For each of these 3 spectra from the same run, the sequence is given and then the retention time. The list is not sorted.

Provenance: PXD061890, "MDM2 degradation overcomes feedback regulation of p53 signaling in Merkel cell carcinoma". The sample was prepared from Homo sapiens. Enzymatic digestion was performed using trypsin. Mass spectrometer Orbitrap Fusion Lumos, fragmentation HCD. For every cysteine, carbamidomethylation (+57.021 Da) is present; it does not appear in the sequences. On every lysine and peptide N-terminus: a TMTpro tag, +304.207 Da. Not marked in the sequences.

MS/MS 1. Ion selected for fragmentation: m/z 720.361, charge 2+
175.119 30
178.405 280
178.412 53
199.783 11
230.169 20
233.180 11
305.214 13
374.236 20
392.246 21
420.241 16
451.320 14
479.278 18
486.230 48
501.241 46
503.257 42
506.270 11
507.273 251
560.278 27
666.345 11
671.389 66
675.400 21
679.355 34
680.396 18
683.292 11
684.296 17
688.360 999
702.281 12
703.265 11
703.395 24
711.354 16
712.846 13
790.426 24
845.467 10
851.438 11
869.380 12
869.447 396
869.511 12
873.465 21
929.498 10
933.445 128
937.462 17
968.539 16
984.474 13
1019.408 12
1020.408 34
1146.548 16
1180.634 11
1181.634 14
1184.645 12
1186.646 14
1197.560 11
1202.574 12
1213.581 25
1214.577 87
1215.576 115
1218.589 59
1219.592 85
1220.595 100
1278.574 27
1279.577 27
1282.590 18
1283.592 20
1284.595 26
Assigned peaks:
* 175.119 = y_1 +R
* 503.257 = y_5
* 933.445 = y_9
* 392.246 = b_1 +S
* 507.273 = b_2 +D
* 703.395 = b_4 +PV
* 790.426 = b_5 +S
* 937.462 = b_6 +M[Oxidation]
* 486.230 = y_5-NH3
* 869.447 = y_9-CH4SO
* 984.474 = y_10-CH4SO
* 873.465 = b_6-CH4SO
* 479.278 = a_2
* 675.400 = a_4
* 688.360 = precursor-CH4SO++
* 711.354 = precursor-H2O++
* 305.214 = whole tag
Match: SDPVSM[Oxidation]PGSSR
Match probability: 0.99
Not ruled out: n/a
Retention time: 7.0 min

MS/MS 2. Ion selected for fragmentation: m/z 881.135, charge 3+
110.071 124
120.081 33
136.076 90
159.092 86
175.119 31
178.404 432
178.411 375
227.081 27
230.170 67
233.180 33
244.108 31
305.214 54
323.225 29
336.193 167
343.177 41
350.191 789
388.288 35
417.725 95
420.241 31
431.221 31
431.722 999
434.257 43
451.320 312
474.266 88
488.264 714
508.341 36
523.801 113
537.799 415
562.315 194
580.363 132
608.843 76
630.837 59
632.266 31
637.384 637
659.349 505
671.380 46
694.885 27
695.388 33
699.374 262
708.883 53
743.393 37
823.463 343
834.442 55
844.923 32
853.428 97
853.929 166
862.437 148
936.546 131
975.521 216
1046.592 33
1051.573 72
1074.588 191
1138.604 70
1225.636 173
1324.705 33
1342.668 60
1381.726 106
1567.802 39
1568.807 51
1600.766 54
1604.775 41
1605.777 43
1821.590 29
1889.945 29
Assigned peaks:
* 451.320 = y_1 +K
* 580.363 = y_2 +E
* 637.384 = y_3 +G
* 823.463 = y_4 +W
* 936.546 = y_5 +L
* 1051.573 = y_6 +D
* 1138.604 = y_7 +S
* 1225.636 = y_8 +S
* 1324.705 = y_9 +V
* 1381.726 = y_10 +G
* 1567.802 = y_11 +W
* 434.257 = b_1 +E
* 562.315 = b_3 +GA
* 699.374 = b_4 +H
* 350.191 = b_4++
* 862.437 = b_5 +Y
* 431.722 = b_5++
* 975.521 = b_6 +L
* 488.264 = b_6++
* 1074.588 = b_7 +V
* 537.799 = b_7++
* 630.837 = b_8++ +W
* 659.349 = b_9++ +G
* 708.883 = b_10++ +V
* 853.428 = b_13++ +SSD
* 743.393 = b_11-H2O++
* 671.380 = a_4
* 834.442 = a_5
* 1046.592 = a_7
* 244.108 = int WG
* 343.177 = int VWG
* 110.071 = immonium H
* 136.076 = immonium Y
* 159.092 = immonium W
* 305.214 = whole tag
* 853.929 = b_13++ M+1
* 1568.807 = y_11 M+1
Match: EGAHYLVWGVSSDLWGEK
Match probability: 0.99
Not ruled out: n/a
Retention time: 71.0 min

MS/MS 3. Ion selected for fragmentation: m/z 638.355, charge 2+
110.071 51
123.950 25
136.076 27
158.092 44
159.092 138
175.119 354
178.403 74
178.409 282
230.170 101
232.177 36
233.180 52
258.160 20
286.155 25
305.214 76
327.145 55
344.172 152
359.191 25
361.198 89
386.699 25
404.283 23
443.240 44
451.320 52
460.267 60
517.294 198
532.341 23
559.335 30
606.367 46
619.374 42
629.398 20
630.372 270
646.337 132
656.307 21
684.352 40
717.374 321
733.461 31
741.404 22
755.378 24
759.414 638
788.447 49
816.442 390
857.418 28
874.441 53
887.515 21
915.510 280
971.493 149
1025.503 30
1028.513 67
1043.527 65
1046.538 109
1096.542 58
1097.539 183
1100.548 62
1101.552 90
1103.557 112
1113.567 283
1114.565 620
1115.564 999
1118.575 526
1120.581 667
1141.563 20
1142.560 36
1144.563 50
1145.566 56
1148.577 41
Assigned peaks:
* 175.119 = y_1 +R
* 361.198 = y_2 +W
* 460.267 = y_3 +V
* 559.335 = y_4 +V
* 630.372 = y_5 +A
* 759.414 = y_6 +E
* 874.441 = y_7 +D
* 517.294 = b_2 +PD
* 646.337 = b_3 +E
* 717.374 = b_4 +A
* 816.442 = b_5 +V
* 915.510 = b_6 +V
* 158.092 = y_1-NH3
* 344.172 = y_2-NH3
* 443.240 = y_3-NH3
* 741.404 = y_6-H2O
* 857.418 = y_7-NH3
* 788.447 = a_5
* 887.515 = a_6
* 159.092 = immonium W
* 305.214 = whole tag
Match: PDEAVVWR
Match probability: 0.99
Not ruled out: n/a
Retention time: 22.3 min